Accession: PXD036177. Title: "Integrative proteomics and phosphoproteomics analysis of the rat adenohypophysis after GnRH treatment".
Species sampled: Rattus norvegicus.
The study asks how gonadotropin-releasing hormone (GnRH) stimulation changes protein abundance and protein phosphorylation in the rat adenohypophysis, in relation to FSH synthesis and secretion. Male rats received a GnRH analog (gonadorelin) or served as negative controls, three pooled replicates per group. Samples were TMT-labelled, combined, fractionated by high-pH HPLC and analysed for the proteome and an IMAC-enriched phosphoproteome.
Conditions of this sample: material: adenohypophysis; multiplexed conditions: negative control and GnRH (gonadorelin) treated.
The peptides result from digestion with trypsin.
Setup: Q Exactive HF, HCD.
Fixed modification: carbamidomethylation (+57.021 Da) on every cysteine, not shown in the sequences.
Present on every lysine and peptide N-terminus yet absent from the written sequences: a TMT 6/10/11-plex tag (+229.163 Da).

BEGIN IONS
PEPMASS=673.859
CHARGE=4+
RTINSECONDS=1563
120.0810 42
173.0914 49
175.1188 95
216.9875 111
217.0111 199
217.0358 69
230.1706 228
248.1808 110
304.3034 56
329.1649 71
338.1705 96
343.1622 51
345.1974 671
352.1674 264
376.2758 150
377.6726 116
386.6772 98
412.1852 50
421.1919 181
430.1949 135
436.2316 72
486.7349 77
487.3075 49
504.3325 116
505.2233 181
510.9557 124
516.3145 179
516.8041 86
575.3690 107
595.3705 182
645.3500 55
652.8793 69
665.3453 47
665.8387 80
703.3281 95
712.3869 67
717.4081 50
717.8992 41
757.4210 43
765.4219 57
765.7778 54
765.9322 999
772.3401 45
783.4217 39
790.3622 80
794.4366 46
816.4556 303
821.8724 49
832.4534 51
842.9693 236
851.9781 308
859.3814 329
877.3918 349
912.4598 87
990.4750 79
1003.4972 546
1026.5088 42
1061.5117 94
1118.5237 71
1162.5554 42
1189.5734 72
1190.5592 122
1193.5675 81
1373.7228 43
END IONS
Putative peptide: DCPTSSLATPEDKEQAQK
Conf.: 99%
Molecular formula: C105[13C]12H193N26[15N]3O40S | Monoisotopic mass: 2691.3994 Da | Bond coverage: 14 of 17 | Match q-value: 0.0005 | Measured neutral mass: 2691.407 Da | Termini: one end was not made by the enzyme
Matched peaks:
ion	m/z
internal AT	173.09
cleaved tag	230.17
b1	345.20
y1	376.28
y2-NH3	487.31
y2	504.33
b2	505.22
y9 3+	510.96
y3	575.37
y6 2+	595.37
y7 2+	652.88
b4	703.33
y8 2+	717.41
y9-NH3 2+	757.42
y9 2+	765.93
b5-H2O	772.34
y17 3+	783.42
b5	790.36
y10 2+	816.46
y11-H2O 2+	842.97
y11 2+	851.98
b6-H2O	859.38
b6	877.39
b7	990.48
b8	1061.51
b9	1162.56